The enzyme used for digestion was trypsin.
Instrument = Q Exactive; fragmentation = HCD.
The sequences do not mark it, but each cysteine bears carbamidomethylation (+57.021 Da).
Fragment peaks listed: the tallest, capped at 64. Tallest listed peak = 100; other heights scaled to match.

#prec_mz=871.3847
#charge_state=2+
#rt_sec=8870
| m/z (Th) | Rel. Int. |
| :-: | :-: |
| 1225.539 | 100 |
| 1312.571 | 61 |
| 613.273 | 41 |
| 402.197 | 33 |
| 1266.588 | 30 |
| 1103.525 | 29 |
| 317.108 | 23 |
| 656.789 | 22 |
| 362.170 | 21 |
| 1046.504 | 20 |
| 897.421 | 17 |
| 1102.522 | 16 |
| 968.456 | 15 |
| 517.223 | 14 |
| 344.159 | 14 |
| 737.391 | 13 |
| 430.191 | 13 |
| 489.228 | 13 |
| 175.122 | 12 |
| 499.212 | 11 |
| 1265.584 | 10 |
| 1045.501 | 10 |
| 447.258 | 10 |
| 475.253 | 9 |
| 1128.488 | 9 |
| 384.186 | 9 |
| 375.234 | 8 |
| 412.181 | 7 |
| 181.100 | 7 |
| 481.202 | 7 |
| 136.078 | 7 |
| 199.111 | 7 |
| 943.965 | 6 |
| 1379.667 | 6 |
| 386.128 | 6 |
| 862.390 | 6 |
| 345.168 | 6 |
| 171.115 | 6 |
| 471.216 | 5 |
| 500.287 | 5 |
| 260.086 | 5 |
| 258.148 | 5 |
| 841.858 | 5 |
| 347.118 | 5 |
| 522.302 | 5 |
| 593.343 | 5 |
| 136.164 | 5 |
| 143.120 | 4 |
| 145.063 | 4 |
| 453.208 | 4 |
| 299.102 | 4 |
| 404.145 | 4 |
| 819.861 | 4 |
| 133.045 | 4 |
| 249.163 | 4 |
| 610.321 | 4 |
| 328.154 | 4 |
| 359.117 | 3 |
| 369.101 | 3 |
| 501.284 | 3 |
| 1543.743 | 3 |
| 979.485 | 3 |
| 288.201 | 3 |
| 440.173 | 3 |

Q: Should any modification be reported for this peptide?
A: No modification to report.

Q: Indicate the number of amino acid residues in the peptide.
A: Residue count: 17.

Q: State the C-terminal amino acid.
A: That is arginine (R).

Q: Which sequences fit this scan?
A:
- SGDGISPCACGSAFSLR (prob. 99%)

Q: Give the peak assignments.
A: 260.086 is b3+ | 288.201 is y2+ | 317.108 is b4+ | 375.234 is y3+ | 402.197 is a5+ | 412.181 is b5-H2O+ | 430.191 is b5+ | 489.228 is a6+ | 499.212 is b6-H2O+ | 517.223 is b6+ | 522.302 is y4+ | 593.343 is y5+ | 613.273 is y11++ | 656.789 is y12++ | 737.391 is y7+ | 897.421 is y8+ | 968.456 is y9+ | 1128.488 is y10+ | 1225.539 is y11+ | 1312.571 is y12+

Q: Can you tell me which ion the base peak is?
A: The peak at m/z 1225.539 belongs to y11+, i.e. the last 11 residues (PCACGSAFSLR), charge 1+.